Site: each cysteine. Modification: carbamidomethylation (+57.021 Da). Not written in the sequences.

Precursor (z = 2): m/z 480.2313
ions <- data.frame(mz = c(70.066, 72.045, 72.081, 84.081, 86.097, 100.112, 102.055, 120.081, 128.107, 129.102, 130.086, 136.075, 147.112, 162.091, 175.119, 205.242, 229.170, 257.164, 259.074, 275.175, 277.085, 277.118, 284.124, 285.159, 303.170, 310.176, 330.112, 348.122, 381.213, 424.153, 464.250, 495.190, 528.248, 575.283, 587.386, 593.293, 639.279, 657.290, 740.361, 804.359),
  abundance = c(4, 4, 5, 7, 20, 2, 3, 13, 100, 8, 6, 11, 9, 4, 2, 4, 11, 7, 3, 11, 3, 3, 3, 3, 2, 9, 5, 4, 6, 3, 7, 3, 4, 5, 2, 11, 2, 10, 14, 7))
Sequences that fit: {"(ac)-LFEM(ox)AYK": "85%", "anything else": "15%"}
Mods: acetylation on the N-terminus and oxidation on M4
Calculated mass: 958.4470 Da
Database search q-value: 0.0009
From protein: Stress-70 protein, mitochondrial (Hspa9, P38647)
Protein's organism: Mus musculus
Order not shown by the fragments: none
Ion assignments: 84.08 (imm K-17) | 86.10 (imm L/I) | 102.06 (imm E) | 120.08 (imm F) | 128.11 (a1) | 129.10 (y1-18) | 130.09 (y1-17) | 136.08 (imm Y) | 147.11 (y1) | 259.07 (internal-EM(ox)-18) | 275.18 (a2) | 277.09 (internal-EM(ox)) | 277.12 (internal-FE) | 285.16 (b2-18) | 303.17 (b2) | 310.18 (y2) | 330.11 (internal-EM(ox)A-18) | 348.12 (internal-EM(ox)A) | 381.21 (y3) | 424.15 (internal-FEM(ox)) | 464.25 (y4-64) | 495.19 (internal-FEM(ox)A) | 528.25 (y4) | 593.29 (y5-64) | 639.28 (y5-18) | 657.29 (y5) | 740.36 (y6-64) | 804.36 (y6)

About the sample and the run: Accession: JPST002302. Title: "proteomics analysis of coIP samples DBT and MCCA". The sample was prepared from Mus musculus. Sample conditions: genotype: wild type; treatment: IgG control pull-down. The digest was prepared with trypsin. The fragmentation method was HCD, and the measurements were made on Q Exactive.